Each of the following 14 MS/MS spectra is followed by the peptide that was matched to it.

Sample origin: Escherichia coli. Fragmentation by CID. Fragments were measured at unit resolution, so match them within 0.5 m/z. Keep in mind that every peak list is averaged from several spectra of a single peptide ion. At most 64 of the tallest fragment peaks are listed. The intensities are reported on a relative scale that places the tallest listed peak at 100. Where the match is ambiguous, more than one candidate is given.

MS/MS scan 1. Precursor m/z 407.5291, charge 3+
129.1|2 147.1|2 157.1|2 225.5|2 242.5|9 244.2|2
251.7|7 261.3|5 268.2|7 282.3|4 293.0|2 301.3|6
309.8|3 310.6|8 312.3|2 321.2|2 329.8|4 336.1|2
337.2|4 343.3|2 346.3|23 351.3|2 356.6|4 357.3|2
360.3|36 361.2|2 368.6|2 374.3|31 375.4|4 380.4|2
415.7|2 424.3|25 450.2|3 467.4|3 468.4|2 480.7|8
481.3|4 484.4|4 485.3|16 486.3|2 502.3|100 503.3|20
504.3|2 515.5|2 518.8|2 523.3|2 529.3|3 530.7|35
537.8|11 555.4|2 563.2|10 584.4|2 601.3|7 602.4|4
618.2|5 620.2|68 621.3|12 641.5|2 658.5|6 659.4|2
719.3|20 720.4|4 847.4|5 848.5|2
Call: HM(+15.99)DYGVQINK
Certainty: 0.99
Calculated monoisotopic mass: 1219.5656 Da; Protein's organism: Escherichia coli
Peak annotations:
| m/z | ion |
|---|---|
| 261.3 | y2 +NK |
| 374.3 | y3 +I |
| 502.3 | y4 +Q |
| 251.7 | y4 2+ |
| 601.3 | y5 +V |
| 301.3 | y5 2+ |
| 658.5 | y6 +G |
| 329.8 | y6 2+ |
| 563.2 | b4 |
| 620.2 | b5 +G |
| 310.6 | b5 2+ |
| 719.3 | b6 +V |
| 360.3 | b6 2+ |
| 847.4 | b7 +Q |
| 424.3 | b7 2+ |
| 480.7 | b8 2+ +I |
| 537.8 | b9 2+ +N |
| 129.1 | y1-H2O |
| 485.3 | y4-NH3 |
| 375.4 | y3 M+1 |
| 486.3 | y4-NH3 M+1 |
| 503.3 | y4 M+1 |
| 621.3 | b5 M+1 |
| 659.4 | y6 M+1 |
| 720.4 | b6 M+1 |
| 848.5 | b7 M+1 |

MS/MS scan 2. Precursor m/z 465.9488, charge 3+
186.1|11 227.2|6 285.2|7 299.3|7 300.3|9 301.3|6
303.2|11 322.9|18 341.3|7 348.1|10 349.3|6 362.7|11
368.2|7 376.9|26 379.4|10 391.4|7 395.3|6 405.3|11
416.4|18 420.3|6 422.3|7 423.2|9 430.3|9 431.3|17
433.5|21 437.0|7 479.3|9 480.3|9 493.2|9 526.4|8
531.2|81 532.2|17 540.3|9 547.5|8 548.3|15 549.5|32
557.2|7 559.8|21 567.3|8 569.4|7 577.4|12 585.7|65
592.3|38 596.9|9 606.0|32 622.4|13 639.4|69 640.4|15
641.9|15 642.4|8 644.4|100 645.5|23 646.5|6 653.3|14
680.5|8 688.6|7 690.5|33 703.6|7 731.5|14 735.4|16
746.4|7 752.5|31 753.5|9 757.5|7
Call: GQIINLLLDLQR
Certainty: 0.99
Calculated monoisotopic mass: 1394.8245 Da; Protein's organism: Escherichia coli
Peak annotations:
| m/z | ion |
|---|---|
| 303.2 | y2 +QR |
| 416.4 | y3 +L |
| 531.2 | y4 +D |
| 644.4 | y5 +L |
| 322.9 | y5 2+ |
| 757.5 | y6 +L |
| 379.4 | y6 2+ |
| 549.5 | y9 2+ +INL |
| 606.0 | y10 2+ +I |
| 186.1 | b2 +GQ |
| 299.3 | b3 +I |
| 526.4 | b5 +IN |
| 639.4 | b6 +L |
| 752.5 | b7 +L |
| 376.9 | b7 2+ |
| 433.5 | b8 2+ +L |
| 547.5 | b10 2+ +DL |
| 285.2 | y2-H2O |
| 395.3 | b4-NH3 |
| 532.2 | y4 M+1 |
| 640.4 | b6 M+1 |
| 645.5 | y5 M+1 |
| 753.5 | b7 M+1 |

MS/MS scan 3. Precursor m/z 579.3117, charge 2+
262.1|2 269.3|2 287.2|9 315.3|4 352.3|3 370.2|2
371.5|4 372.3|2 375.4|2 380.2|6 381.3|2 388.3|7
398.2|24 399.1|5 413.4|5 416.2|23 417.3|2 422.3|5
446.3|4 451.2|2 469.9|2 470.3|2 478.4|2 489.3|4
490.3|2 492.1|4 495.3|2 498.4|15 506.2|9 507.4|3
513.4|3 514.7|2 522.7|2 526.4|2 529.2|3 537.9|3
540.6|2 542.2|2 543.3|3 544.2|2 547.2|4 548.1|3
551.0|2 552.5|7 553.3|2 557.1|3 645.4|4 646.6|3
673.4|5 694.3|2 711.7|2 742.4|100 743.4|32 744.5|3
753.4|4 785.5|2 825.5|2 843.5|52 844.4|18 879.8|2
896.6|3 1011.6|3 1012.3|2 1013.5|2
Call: GSGLTPAQALDK
Certainty: 0.99
Calculated monoisotopic mass: 1156.6088 Da; Protein's organism: Escherichia coli
Peak annotations:
| m/z | ion |
|---|---|
| 262.1 | y2 +DK |
| 375.4 | y3 +L |
| 446.3 | y4 +A |
| 645.4 | y6 +AQ |
| 742.4 | y7 +P |
| 843.5 | y8 +T |
| 422.3 | y8 2+ |
| 1013.5 | y10 +GL |
| 315.3 | b4 |
| 416.2 | b5 +T |
| 513.4 | b6 +P |
| 896.6 | b10 |
| 1011.6 | b11 +D |
| 825.5 | y8-H2O |
| 498.4 | y10-H2O 2+ |
| 398.2 | b5-H2O |
| 495.3 | b6-H2O |
| 694.3 | b8-H2O |
| 287.2 | a4 |
| 388.3 | a5 |
| 399.1 | b5-H2O M+1 |
| 417.3 | b5 M+1 |
| 743.4 | y7 M+1 |
| 844.4 | y8 M+1 |

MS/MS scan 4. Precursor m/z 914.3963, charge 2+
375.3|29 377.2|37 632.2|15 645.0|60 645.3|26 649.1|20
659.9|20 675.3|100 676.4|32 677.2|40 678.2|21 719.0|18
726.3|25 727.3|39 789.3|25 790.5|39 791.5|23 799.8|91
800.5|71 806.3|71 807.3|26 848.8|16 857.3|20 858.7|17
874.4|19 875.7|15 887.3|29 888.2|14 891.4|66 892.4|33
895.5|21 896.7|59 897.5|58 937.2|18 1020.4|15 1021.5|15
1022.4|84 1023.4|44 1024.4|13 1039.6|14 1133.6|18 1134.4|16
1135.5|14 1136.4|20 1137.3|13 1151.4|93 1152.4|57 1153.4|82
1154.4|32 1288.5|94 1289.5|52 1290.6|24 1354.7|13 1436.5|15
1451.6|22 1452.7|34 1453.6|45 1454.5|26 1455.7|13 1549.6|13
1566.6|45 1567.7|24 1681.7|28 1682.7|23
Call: NDFYHEMTDSNVIDK
Certainty: 0.99
Calculated monoisotopic mass: 1826.7781 Da; Protein's organism: Escherichia coli
Peak annotations:
| m/z | ion |
|---|---|
| 375.3 | y3 +IDK |
| 675.3 | y6 +SNV |
| 790.5 | y7 +D |
| 891.4 | y8 +T |
| 1022.4 | y9 +M |
| 1151.4 | y10 +E |
| 1288.5 | y11 +H |
| 645.0 | y11 2+ |
| 1451.6 | y12 +Y |
| 726.3 | y12 2+ |
| 799.8 | y13 2+ +F |
| 857.3 | y14 2+ +D |
| 377.2 | b3 +NDF |
| 677.2 | b5 +YH |
| 806.3 | b6 +E |
| 937.2 | b7 +M |
| 1153.4 | b9 +TD |
| 1453.6 | b12 +SNV |
| 727.3 | b12 2+ |
| 1566.6 | b13 +I |
| 1681.7 | b14 +D |
| 874.4 | y8-NH3 |
| 789.3 | b6-NH3 |
| 1020.4 | b8-H2O |
| 1136.4 | b9-NH3 |
| 1436.5 | b12-NH3 |
| 1549.6 | b13-NH3 |
| 676.4 | y6 M+1 |
| 678.2 | b5 M+1 |
| 791.5 | y7 M+1 |
| 807.3 | b6 M+1 |
| 892.4 | y8 M+1 |
| 1023.4 | y9 M+1 |
| 1137.3 | b9-NH3 M+1 |
| 1152.4 | y10 M+1 |
| 1154.4 | b9 M+1 |
| 1289.5 | y11 M+1 |
| 1454.5 | b12 M+1 |
| 1567.7 | b13 M+1 |
| 1682.7 | b14 M+1 |

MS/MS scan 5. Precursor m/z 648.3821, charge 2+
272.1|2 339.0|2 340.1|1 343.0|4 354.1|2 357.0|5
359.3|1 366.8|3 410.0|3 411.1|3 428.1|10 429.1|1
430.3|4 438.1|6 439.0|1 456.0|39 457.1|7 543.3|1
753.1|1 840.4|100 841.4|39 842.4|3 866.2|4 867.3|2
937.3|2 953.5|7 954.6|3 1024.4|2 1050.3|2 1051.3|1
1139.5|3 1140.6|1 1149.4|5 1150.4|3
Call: GVDALPEALALVK
Certainty: 0.99
Calculated monoisotopic mass: 1294.7497 Da; Protein's organism: Escherichia coli
Peak annotations:
| m/z | ion |
|---|---|
| 430.3 | y4 |
| 543.3 | y5 +L |
| 840.4 | y8 +PEA |
| 953.5 | y9 +L |
| 1139.5 | y11 +DA |
| 343.0 | b4 |
| 456.0 | b5 +L |
| 866.2 | b9 |
| 937.3 | b10 +A |
| 1050.3 | b11 +L |
| 1149.4 | b12 +V |
| 438.1 | b5-H2O |
| 428.1 | a5 |
| 439.0 | b5-H2O M+1 |
| 457.1 | b5 M+1 |
| 841.4 | y8 M+1 |
| 867.3 | b9 M+1 |
| 954.6 | y9 M+1 |
| 1051.3 | b11 M+1 |
| 1140.6 | y11 M+1 |
| 1150.4 | b12 M+1 |

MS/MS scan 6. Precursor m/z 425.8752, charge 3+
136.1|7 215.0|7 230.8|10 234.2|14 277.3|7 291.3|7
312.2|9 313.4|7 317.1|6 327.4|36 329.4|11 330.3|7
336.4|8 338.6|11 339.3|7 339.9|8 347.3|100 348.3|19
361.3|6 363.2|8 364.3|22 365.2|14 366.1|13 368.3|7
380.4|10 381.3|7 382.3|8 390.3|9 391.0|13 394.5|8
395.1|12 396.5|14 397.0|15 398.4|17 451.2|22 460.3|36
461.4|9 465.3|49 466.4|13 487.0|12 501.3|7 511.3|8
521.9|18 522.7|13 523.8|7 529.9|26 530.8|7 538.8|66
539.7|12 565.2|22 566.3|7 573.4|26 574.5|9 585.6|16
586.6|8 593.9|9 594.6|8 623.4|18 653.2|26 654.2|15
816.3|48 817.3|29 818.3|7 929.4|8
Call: MSIQYDFMLK
Certainty: 0.85
Could also be: MSQIYDFMLK [0.05]
The peaks leave doubt about the order of one residue pair.
Calculated monoisotopic mass: 1274.6039 Da; Protein's organism: Escherichia coli
Peak annotations, assuming the first:
| m/z | ion |
|---|---|
| 391.0 | y3 +MLK |
| 653.2 | y5 +DF |
| 327.4 | y5 2+ |
| 816.3 | y6 +Y |
| 460.3 | b4 |
| 623.4 | b5 +Y |
| 312.2 | b5 2+ |
| 565.2 | b9 2+ |
| 136.1 | immonium Y |
| 461.4 | b4 M+1 |
| 817.3 | y6 M+1 |

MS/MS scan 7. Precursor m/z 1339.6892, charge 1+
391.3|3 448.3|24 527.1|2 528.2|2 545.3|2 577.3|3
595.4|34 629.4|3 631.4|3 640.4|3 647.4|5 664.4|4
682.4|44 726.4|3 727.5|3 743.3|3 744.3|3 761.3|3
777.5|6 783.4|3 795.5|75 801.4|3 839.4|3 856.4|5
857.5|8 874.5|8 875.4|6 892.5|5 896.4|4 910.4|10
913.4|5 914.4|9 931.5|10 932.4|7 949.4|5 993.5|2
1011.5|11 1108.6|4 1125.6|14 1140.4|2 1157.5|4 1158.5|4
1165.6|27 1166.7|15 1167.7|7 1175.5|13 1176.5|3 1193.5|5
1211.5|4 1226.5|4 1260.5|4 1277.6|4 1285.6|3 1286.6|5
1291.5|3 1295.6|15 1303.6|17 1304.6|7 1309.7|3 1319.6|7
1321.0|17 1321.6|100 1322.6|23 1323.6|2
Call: LTNTDLSFGPFK
Certainty: 0.99
Calculated monoisotopic mass: 1338.6820 Da; Protein's organism: Escherichia coli
Peak annotations:
| m/z | ion |
|---|---|
| 448.3 | y4 |
| 595.4 | y5 +F |
| 682.4 | y6 +S |
| 795.5 | y7 +L |
| 910.4 | y8 +D |
| 1011.5 | y9 +T |
| 1125.6 | y10 +N |
| 640.4 | b6-H2O |
| 874.5 | b8-H2O |
| 931.5 | b9-H2O |
| 1175.5 | b11-H2O |
| 1165.6 | a11 |
| 1321.6 | precursor-H2O |
| 932.4 | b9-H2O M+1 |
| 1176.5 | b11-H2O M+1 |

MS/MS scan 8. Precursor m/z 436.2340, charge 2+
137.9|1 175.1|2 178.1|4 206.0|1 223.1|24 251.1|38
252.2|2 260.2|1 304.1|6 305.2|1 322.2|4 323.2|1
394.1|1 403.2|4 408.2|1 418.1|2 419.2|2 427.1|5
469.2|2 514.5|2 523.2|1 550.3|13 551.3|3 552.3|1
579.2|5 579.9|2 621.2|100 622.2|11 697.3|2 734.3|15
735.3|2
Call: HIAFPMR
Certainty: 0.99
Calculated monoisotopic mass: 870.4534 Da; Protein's organism: Escherichia coli
Peak annotations:
| m/z | ion |
|---|---|
| 175.1 | y1 +R |
| 403.2 | y3 +PM |
| 550.3 | y4 +F |
| 621.2 | y5 +A |
| 734.3 | y6 +I |
| 251.1 | b2 +HI |
| 322.2 | b3 +A |
| 469.2 | b4 +F |
| 697.3 | b6 +PM |
| 304.1 | b3-H2O |
| 223.1 | a2 |
| 427.1 | precursor-H2O 2+ |
| 551.3 | y4 M+1 |
| 622.2 | y5 M+1 |
| 735.3 | y6 M+1 |

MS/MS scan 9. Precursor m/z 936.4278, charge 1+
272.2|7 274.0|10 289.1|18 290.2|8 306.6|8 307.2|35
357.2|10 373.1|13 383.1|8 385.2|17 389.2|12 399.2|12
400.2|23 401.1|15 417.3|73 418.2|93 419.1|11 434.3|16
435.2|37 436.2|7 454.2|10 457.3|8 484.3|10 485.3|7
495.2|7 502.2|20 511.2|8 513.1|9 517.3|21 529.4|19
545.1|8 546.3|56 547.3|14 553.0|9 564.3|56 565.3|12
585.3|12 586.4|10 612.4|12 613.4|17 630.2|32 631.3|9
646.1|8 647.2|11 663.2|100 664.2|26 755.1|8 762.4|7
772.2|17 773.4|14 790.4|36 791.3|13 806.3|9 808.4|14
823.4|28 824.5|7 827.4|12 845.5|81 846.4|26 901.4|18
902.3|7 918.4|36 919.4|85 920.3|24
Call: LC(+57.02)VEQC(+57.02)K
Certainty: 0.99
Calculated monoisotopic mass: 935.4205 Da; Protein's organism: Escherichia coli
Peak annotations:
| m/z | ion |
|---|---|
| 307.2 | y2 +C(+57.02)K |
| 435.2 | y3 +Q |
| 564.3 | y4 +E |
| 663.2 | y5 +V |
| 823.4 | y6 +C(+57.02) |
| 502.2 | b4 |
| 630.2 | b5 +Q |
| 790.4 | b6 +C(+57.02) |
| 289.1 | y2-H2O |
| 417.3 | y3-H2O |
| 418.2 | y3-NH3 |
| 546.3 | y4-H2O |
| 484.3 | b4-H2O |
| 612.4 | b5-H2O |
| 762.4 | a6 |
| 918.4 | precursor-H2O |
| 919.4 | precursor-NH3 |
| 419.1 | y3-NH3 M+1 |
| 436.2 | y3 M+1 |
| 547.3 | y4-H2O M+1 |
| 565.3 | y4 M+1 |
| 631.3 | b5 M+1 |
| 664.2 | y5 M+1 |
| 791.3 | b6 M+1 |
| 824.5 | y6 M+1 |

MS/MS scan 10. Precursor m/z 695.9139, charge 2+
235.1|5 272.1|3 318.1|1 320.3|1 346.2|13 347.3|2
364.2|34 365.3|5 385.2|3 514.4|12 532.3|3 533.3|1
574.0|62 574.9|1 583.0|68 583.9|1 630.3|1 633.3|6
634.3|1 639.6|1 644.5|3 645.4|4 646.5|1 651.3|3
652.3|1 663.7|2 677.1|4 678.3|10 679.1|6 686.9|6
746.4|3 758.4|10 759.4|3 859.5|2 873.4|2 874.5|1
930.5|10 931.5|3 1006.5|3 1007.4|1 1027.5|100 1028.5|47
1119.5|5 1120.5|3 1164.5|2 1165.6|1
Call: LLHPGDILFIPR
Certainty: 0.99
Calculated monoisotopic mass: 1389.8133 Da; Protein's organism: Escherichia coli
Peak annotations:
| m/z | ion |
|---|---|
| 272.1 | y2 +PR |
| 385.2 | y3 +I |
| 532.3 | y4 +F |
| 645.4 | y5 +L |
| 758.4 | y6 +I |
| 873.4 | y7 +D |
| 930.5 | y8 +G |
| 1027.5 | y9 +P |
| 514.4 | y9 2+ |
| 583.0 | y10 2+ +H |
| 364.2 | b3 +LLH |
| 633.3 | b6 +PGD |
| 746.4 | b7 +I |
| 859.5 | b8 +L |
| 1006.5 | b9 +F |
| 1119.5 | b10 +I |
| 574.0 | y10-H2O 2+ |
| 346.2 | b3-H2O |
| 686.9 | precursor-H2O 2+ |
| 365.3 | b3 M+1 |
| 533.3 | y4 M+1 |
| 634.3 | b6 M+1 |
| 646.5 | y5 M+1 |
| 759.4 | y6 M+1 |
| 874.5 | y7 M+1 |
| 931.5 | y8 M+1 |
| 1007.4 | b9 M+1 |
| 1028.5 | y9 M+1 |
| 1120.5 | b10 M+1 |

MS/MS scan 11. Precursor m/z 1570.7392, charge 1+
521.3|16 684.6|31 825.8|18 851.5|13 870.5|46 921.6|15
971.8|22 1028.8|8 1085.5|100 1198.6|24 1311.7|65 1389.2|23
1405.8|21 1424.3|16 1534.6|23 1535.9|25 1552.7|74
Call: MQLIGGTWYGGEMK
Certainty: 0.99
Calculated monoisotopic mass: 1569.7320 Da; Protein's organism: Escherichia coli
Peak annotations:
| m/z | ion |
|---|---|
| 521.3 | y5 |
| 684.6 | y6 +Y |
| 870.5 | y7 +W |
| 1085.5 | y10 +GGT |
| 1198.6 | y11 +I |
| 1311.7 | y12 +L |
| 1552.7 | precursor-H2O |

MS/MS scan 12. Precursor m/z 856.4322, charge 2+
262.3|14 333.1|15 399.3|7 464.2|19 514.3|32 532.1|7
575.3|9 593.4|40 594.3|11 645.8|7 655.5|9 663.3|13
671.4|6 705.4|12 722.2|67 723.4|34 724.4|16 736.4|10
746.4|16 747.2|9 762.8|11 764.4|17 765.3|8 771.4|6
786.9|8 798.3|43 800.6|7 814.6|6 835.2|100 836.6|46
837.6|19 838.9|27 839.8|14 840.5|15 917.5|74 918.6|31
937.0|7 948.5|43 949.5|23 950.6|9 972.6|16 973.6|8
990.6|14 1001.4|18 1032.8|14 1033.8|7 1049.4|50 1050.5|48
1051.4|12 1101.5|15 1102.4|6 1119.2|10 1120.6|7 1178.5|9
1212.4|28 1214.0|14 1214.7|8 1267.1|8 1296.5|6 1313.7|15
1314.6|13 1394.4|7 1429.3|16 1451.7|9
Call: LGIDTYTLLEEMASR
Certainty: 0.99
Calculated monoisotopic mass: 1710.8498 Da; Protein's organism: Escherichia coli
Peak annotations:
| m/z | ion |
|---|---|
| 262.3 | y2 +SR |
| 333.1 | y3 +A |
| 464.2 | y4 +M |
| 593.4 | y5 +E |
| 722.2 | y6 +E |
| 835.2 | y7 +L |
| 948.5 | y8 +L |
| 1049.4 | y9 +T |
| 1212.4 | y10 +Y |
| 1313.7 | y11 +T |
| 771.4 | y13 2+ +ID |
| 399.3 | b4 |
| 663.3 | b6 +TY |
| 764.4 | b7 +T |
| 990.6 | b9 +LL |
| 575.3 | y5-H2O |
| 1296.5 | y11-NH3 |
| 746.4 | b7-H2O |
| 972.6 | b9-H2O |
| 1101.5 | b10-H2O |
| 594.3 | y5 M+1 |
| 765.3 | b7 M+1 |
| 949.5 | y8 M+1 |
| 973.6 | b9-H2O M+1 |
| 1102.4 | b10-H2O M+1 |
| 1314.6 | y11 M+1 |

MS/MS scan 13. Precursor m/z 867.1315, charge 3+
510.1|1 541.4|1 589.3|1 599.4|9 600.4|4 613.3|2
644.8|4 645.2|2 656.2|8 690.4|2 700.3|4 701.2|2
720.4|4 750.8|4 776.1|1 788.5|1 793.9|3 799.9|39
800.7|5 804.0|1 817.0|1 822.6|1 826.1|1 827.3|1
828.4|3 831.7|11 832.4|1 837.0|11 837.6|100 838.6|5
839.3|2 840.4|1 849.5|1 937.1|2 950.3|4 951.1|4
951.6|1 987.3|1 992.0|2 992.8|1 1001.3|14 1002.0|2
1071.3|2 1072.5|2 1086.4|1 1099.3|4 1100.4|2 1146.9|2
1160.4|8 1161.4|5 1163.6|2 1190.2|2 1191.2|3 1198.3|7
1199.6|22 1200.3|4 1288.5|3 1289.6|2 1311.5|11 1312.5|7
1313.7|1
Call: M(+15.99)APALLTGNTIVIKPSEFTPNNAIA
Certainty: 0.90
Calculated monoisotopic mass: 2598.3727 Da; Protein's organism: Escherichia coli
Peak annotations:
| m/z | ion |
|---|---|
| 700.3 | y7 |
| 1160.4 | y11 |
| 1288.5 | y12 +K |
| 644.8 | y12 2+ |
| 750.8 | y14 2+ +VI |
| 1191.2 | y23 2+ |
| 1099.3 | b11 |
| 1311.5 | b13 +VI |
| 656.2 | b13 2+ |
| 720.4 | b14 2+ +K |
| 950.3 | b18 2+ |
| 1001.3 | b19 2+ +T |
| 1199.6 | b23 2+ |
| 799.9 | b23 3+ |
| 837.6 | b24 3+ +I |
| 992.0 | b19-H2O 2+ |
| 599.4 | y6 or b12 2+ |
| 701.2 | y7 M+1 |
| 1100.4 | b11 M+1 |
| 1161.4 | y11 M+1 |
| 1289.6 | y12 M+1 |
| 1312.5 | b13 M+1 |

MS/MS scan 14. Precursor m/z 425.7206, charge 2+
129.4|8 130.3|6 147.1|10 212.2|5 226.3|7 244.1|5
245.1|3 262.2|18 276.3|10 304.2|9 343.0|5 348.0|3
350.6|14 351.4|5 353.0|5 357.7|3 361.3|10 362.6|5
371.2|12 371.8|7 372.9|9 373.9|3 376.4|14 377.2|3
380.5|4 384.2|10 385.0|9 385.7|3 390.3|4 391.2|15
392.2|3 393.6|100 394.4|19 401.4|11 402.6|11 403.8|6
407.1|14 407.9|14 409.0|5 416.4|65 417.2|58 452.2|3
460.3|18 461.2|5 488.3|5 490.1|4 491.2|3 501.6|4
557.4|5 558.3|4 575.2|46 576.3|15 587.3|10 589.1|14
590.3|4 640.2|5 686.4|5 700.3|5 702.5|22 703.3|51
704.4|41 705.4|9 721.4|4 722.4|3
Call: M(+15.99)KDVVDK
Certainty: 0.99
Calculated monoisotopic mass: 849.4266 Da; Protein's organism: Escherichia coli
Peak annotations:
| m/z | ion |
|---|---|
| 147.1 | y1 +K |
| 262.2 | y2 +D |
| 361.3 | y3 +V |
| 460.3 | y4 +V |
| 575.2 | y5 +D |
| 703.3 | y6 +K |
| 276.3 | b2 +M(+15.99)K |
| 391.2 | b3 +D |
| 244.1 | y2-H2O |
| 557.4 | y5-H2O |
| 416.4 | precursor-H2O 2+ |
| 392.2 | b3 M+1 |
| 461.2 | y4 M+1 |
| 576.3 | y5 M+1 |